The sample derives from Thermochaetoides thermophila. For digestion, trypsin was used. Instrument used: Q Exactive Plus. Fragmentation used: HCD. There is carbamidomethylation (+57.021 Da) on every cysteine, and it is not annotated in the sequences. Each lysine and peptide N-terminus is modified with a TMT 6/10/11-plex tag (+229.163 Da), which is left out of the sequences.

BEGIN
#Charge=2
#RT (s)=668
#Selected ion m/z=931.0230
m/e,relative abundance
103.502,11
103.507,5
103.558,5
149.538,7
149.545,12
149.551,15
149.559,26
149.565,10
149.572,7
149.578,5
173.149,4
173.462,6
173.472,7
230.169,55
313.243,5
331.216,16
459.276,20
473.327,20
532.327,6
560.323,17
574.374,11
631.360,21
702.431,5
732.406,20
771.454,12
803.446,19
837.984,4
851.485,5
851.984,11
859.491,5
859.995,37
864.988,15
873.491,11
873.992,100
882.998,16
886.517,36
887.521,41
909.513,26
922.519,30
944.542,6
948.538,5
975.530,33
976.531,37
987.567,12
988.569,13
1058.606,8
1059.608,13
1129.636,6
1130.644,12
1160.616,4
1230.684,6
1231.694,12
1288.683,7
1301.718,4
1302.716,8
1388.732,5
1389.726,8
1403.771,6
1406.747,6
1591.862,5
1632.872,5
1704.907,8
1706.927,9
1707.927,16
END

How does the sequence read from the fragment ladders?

With a charge of 2+, the precursor at m/z 931.0230 amounts to 1860.031 Da as a neutral molecule.

Here is the y series, read from the C-terminus and starting from water plus a proton (19.018):
y2 473.327: +454.309 = a gap that could be K(+229.16) + P
y3 574.374: +101.047 = T
y4 702.431: +128.057 = Q
y6 886.517: +184.086 = a gap that could be P + S
y7 987.567: +101.050 = T
y8 1058.606: +71.039 = A
y9 1129.636: +71.030 = A
y10 1230.684: +101.048 = T
y11 1301.718: +71.034 = A
Intact peptide (MH+) less the final y ion: 559.32 = an unassigned stretch

The b series is read from the N-terminus and starts from a proton (1.007):
b1 331.216: +330.209 = T with the terminal +229.16
b2 459.276: +128.060 = Q
b3 560.323: +101.047 = T
b4 631.360: +71.037 = A
b5 732.406: +101.046 = T
b6 803.446: +71.040 = A
b8 975.530: +172.084 = a gap that could be A + T
b 1388.732: +413.202 = an unassigned stretch
End of the b ladder to MH+ - H2O: 454.30 = a gap that could be K(+229.16) + P

What the steps support is TQTATAAT{184.086}QT{454.309}; they leave the rest open.

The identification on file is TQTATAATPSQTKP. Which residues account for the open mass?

The gap of 184.086 is PS, calculated 184.085.
The gap of 454.309 is K[+229.1629]P, calculated 454.311.
Whole peptide: calculated 1860.036 Da, measured 1860.031.

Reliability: 99%
Fragment ions:
230.17 → whole tag
331.22 → b1
459.28 → b2
473.33 → y2
532.33 → a3
560.32 → b3
574.37 → y3
631.36 → b4
702.43 → y4
732.41 → b5
771.45 → y5-H2O
803.45 → b6
864.99 → b13-NH3^2+
873.49 → b13^2+
886.52 → y6
922.52 → precursor-NH3^2+
975.53 → b8
976.53 → b8 iso1
987.57 → y7
988.57 → y7 iso1
1058.61 → y8
1129.64 → y9
1230.68 → y10
1301.72 → y11
1388.73 → b12
1389.73 → b12 iso1